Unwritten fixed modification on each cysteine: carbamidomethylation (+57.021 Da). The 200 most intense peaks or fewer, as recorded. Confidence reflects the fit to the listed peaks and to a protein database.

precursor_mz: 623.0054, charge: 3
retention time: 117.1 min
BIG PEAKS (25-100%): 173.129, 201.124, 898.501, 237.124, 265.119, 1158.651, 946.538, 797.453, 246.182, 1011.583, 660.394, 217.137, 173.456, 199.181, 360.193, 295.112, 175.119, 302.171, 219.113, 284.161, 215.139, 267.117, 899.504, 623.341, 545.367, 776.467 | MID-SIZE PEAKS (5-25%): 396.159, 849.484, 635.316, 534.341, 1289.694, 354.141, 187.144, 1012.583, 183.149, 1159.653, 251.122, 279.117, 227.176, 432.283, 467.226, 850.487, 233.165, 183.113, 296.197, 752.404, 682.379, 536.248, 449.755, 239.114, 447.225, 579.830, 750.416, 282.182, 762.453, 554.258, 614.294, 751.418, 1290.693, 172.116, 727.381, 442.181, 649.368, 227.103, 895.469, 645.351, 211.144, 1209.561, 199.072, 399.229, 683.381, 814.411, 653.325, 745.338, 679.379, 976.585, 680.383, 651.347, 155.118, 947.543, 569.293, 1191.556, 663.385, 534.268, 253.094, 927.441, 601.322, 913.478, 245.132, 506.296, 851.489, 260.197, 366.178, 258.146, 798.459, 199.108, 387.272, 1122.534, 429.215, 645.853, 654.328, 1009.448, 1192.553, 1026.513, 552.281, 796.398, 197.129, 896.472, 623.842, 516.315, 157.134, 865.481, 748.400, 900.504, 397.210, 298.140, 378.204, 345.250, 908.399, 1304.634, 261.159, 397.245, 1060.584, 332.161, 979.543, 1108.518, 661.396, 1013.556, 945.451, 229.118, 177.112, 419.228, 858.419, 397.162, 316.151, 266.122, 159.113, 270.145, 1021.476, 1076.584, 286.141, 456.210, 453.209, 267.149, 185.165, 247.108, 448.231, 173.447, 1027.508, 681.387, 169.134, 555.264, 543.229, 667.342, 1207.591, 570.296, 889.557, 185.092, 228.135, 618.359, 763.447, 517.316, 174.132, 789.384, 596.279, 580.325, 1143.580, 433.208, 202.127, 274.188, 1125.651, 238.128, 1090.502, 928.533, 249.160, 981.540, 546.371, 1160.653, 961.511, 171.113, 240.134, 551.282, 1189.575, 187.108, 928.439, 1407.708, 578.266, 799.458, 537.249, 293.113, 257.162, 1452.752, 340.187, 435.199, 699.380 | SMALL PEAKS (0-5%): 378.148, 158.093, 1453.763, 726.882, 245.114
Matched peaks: 246.182 [y2+], 345.250 [y3+], 173.129 [y3++], 432.283 [y4+], 545.367 [y5+], 660.394 [y6+], 797.453 [y7+], 399.229 [y7++], 898.501 [y8+], 449.755 [y8++], 1011.583 [y9+], 506.296 [y9++], 1158.651 [y10+], 579.830 [y10++], 1289.694 [y11+], 645.351 [y11++], 1452.752 [y12+], 726.882 [y12++], 201.124 [b2+], 183.113 [b2-H2O+], 296.197 [b3-H2O+], 397.245 [b4-H2O+], 1304.634 [b11-H2O+], 284.161 [internal-SLT-H2O], 298.140 [internal-DLS-H2O], 302.171 [internal-SLT], 316.151 [internal-DLS], 354.141 [internal-THD], 360.193 [internal-LTY-H2O], 366.178 [internal-HDL], 378.148 [internal-TYM-H2O], 378.204 [internal-LTY], 396.159 [internal-TYM], 442.181 [internal-YMF], 453.209 [internal-HDLS], 467.226 [internal-ITHD], 543.229 [internal-TYMF], 555.264 [internal-YMFI], 202.127 [b2+ isotope], 397.162 [internal-TYM isotope], 546.371 [y5+ isotope], 645.853 [y11++ isotope], 661.396 [y6+ isotope], 798.459 [y7+ isotope], 799.458 [y7+ 2nd isotope], 899.504 [y8+ isotope], 900.504 [y8+ 2nd isotope], 1012.583 [y9+ isotope], 1159.653 [y10+ isotope], 1160.653 [y10+ 2nd isotope], 1290.693 [y11+ isotope], 1453.763 [y12+ isotope]
Call: LSLTYMFITHDLSVVK
Confidence: near certain, 99%
Modifications: none
Formula: C87H139N19O24S
Backbone bonds with an ion: 12 of 15
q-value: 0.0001
Protein match: ABC transporter, ATP-binding protein (oppF4, D5RBU9)
Species: Fusobacterium nucleatum
Measured neutral mass: 1865.994 Da

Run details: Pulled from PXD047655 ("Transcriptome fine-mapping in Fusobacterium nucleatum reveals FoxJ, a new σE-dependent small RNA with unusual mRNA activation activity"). The sample material stems from Fusobacterium nucleatum subsp. nucleatum ATCC 23726. Sample conditions: strain: ATCC 23726; material: cells; genome: NZ_CP028109.1. Proteins were subjected to digestion with trypsin. The spectra come from Orbitrap Fusion, and fragmentation was by HCD.